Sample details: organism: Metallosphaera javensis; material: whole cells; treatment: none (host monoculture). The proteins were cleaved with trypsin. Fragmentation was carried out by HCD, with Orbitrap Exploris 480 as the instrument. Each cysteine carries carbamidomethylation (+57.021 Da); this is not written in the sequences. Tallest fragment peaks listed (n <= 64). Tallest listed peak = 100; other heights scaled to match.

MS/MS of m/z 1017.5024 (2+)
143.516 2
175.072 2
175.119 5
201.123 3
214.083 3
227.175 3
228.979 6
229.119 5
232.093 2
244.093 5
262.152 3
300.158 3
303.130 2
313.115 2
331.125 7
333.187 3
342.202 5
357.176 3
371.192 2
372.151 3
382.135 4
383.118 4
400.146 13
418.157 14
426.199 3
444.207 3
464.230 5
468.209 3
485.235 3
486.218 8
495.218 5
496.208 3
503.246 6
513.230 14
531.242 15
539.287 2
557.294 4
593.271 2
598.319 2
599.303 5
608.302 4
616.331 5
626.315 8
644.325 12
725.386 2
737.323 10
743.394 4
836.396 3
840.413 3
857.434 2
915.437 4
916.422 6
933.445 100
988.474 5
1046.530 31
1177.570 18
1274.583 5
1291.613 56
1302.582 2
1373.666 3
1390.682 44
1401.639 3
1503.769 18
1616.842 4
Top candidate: SSGADLLVNMLPVGSEMASR, firm
Theoretical neutral mass: 2032.9922 Da
Precursor error: -0.9 ppm
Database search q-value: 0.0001
Precursor neutral mass: 2032.990 Da
What each peak is: 175.072 b2, 175.119 y1, 201.123 int. DL-CO, 214.083 b3-H2O, 227.175 int. LL, 229.119 int. DL, 232.093 b3, 244.093 int. GAD, 262.152 y2, 303.130 b4, 331.125 int. SGAD, 333.187 y3, 342.202 int. DLL, 357.176 int. GADL, 400.146 b5-H2O, 418.157 b5, 464.230 y4, 503.246 a6, 513.230 b6-H2O, 531.242 b6, 593.271 y5, 616.331 a7, 626.315 b7-H2O, 644.325 b7, 725.386 b8-H2O, 737.323 y7, 743.394 b8, 836.396 y8, 840.413 b9-NH3, 857.434 b9, 915.437 y9-H2O, 916.422 y9-NH3, 933.445 y9, 988.474 b10, 1046.530 y10, 1177.570 y11, 1274.583 y12-NH3, 1291.613 y12, 1373.666 y13-NH3, 1390.682 y13, 1503.769 y14, 1616.842 y15